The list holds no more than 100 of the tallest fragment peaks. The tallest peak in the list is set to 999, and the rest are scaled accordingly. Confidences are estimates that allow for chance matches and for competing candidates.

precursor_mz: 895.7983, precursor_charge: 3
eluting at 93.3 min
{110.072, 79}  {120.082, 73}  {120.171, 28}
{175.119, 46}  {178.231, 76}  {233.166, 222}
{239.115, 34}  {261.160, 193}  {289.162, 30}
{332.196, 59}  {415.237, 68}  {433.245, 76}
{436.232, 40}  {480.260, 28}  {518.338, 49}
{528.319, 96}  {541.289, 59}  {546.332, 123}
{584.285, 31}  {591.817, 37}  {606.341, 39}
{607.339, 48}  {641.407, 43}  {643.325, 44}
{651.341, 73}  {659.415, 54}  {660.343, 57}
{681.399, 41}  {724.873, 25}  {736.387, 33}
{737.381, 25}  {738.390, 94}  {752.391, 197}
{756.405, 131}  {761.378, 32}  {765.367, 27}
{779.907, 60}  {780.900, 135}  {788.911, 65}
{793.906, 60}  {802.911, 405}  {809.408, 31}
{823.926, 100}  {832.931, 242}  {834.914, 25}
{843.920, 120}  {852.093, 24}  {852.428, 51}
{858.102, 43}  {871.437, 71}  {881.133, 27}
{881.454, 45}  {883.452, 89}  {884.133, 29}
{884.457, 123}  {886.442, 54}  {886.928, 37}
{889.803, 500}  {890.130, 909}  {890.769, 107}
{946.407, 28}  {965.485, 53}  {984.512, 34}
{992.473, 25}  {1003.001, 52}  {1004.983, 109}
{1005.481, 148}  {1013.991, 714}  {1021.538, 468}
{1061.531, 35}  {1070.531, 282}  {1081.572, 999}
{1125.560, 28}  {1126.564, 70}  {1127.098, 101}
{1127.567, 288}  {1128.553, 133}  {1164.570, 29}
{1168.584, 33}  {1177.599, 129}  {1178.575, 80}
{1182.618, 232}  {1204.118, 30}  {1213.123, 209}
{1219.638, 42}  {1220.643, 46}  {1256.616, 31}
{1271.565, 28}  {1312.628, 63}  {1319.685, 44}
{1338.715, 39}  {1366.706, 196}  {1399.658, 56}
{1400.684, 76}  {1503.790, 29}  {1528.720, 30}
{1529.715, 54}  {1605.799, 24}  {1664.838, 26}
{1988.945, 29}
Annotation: 175.12 y1, 480.26 y4, 643.33 y5, 756.41 y6, 871.44 y7, 984.51 y8, 1081.57 y9, 541.29 y9^2+, 1182.62 y10, 591.82 y10^2+, 1319.69 y11, 660.34 y11^2+, 1664.84 y14, 832.93 y14^2+, 1013.99 y17^2+, 1070.53 y18^2+, 1177.60 y20^2+, 1213.12 y21^2+, 858.10 y22^3+, 261.16 b2, 332.20 b3, 433.25 b4, 546.33 b5, 659.42 b6, 1021.54 b9, 1219.64 b11, 1366.71 b12, 1503.79 b13, 752.39 b13^2+, 802.91 b14^2+, 965.49 b17^2+, 651.34 y11-18^2+, 724.87 y12-18^2+, 823.93 y14-18^2+, 1004.98 y17-18^2+, 1005.48 y17-17^2+, 1061.53 y18-18^2+, 1168.58 y20-18^2+, 1204.12 y21-18^2+, 415.24 b4-18, 528.32 b5-18, 641.41 b6-18, 793.91 b14-18^2+, 233.17 a2, 518.34 a5, 1338.72 a12, 889.80 prec-18^3+, 890.13 prec-17^3+, 239.12 int. HT, 584.29 int. PTFHT, 110.07 immonium H, 120.08 immonium F, 1220.64 b11 M+1
Peptide: LFATLLPQDPTFHTPLDLYAYAR + a sodium ion in place of a proton (+21.982 Da) (site open)
P(correct): 90%
Not ruled out: none
Observed mass: 2684.373 Da

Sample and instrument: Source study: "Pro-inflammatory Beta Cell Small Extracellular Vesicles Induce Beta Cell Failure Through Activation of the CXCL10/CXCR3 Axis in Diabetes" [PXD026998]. Biological source: Mus musculus. Experimental condition: strain: MIN6; material: small extracellular vesicles from beta cells. Cleaved with trypsin. Fragment spectra were generated by HCD and measured on Orbitrap Fusion Lumos.